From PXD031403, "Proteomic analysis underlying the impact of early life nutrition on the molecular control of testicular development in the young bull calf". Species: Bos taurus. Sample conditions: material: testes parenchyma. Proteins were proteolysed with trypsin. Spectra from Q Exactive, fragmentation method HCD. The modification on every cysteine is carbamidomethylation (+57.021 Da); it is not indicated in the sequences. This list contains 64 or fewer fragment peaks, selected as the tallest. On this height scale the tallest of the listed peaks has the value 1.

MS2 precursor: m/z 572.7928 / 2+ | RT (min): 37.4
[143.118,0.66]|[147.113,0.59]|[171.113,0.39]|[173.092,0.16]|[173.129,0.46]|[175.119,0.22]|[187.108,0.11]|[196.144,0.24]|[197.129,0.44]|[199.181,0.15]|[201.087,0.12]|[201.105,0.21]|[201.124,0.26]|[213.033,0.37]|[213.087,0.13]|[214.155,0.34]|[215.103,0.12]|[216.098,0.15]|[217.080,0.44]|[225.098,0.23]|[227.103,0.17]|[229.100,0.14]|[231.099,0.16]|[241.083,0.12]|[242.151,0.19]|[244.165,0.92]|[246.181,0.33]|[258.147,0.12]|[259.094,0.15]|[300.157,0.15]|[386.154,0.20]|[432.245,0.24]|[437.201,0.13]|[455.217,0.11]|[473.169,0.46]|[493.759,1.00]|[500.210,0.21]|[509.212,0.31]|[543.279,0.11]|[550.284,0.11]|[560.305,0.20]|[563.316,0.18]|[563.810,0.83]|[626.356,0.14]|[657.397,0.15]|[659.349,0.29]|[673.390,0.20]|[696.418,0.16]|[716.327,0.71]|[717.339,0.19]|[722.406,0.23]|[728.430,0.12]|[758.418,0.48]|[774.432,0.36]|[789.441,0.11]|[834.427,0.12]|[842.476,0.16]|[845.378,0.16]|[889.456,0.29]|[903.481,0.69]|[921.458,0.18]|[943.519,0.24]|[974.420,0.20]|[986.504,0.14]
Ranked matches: {"SAPMVNDGVVR": 0.90}
Modified residues: none | Formula: C47H81N15O16S | Monoisotopic mass: 1143.5706 Da | Intensity explained: 14% | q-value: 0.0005 | Protein's organism: Bos taurus | Neutral mass: 1143.571 Da
Fragment annotation:
* 493.759 = y9++
* 758.418 = y7+
* 659.349 = y6+
* 889.456 = y8+
* 175.119 = y1+
* 986.504 = y9+
Likely interfering peptide: SITNASAAIAPK, 2+, precursor 572.32. Ions: y1+ 147.113, b2+ 201.124, y2+ 244.165, y7+ 657.397, y8+ 728.430, y9+ 842.476, y10+ 943.519